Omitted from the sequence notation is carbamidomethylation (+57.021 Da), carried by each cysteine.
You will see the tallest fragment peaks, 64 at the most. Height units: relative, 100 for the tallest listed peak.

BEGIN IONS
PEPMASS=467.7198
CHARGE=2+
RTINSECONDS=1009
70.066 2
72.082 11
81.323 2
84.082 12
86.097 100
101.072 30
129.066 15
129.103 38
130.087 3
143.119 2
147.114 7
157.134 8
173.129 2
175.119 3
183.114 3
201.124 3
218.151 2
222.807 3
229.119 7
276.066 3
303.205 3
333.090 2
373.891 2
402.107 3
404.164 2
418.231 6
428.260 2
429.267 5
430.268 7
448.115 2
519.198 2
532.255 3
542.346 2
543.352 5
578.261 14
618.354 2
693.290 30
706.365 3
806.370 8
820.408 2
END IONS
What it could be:
  GALDCS[Formyl]GVK | 90%
Modifications: formylation on S6
Molecular formula: C37H63N11O15S
Monoisotopic mass: 933.4226 Da
Error: +2.6 ppm
Cleavages seen: 6 of 8
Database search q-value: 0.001
Measured neutral mass: 933.425 Da
Matched peaks: 86.10: imm L/I, 129.10: y1-H2O, 101.07: a2, 693.29: y6, 129.07: b2, 578.26: y5, 84.08: imm K-NH3, 72.08: imm V, 806.37: y7, 147.11: y1, 229.12: int LD, 418.23: y4, 276.07: int DC, 130.09: y1-NH3, 303.21: y3, 201.12: int LD-CO, 333.09: int CS[Formyl]G, 448.12: int DCS[Formyl]G

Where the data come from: The peptides result from digestion with trypsin. Peptides were fragmented with HCD.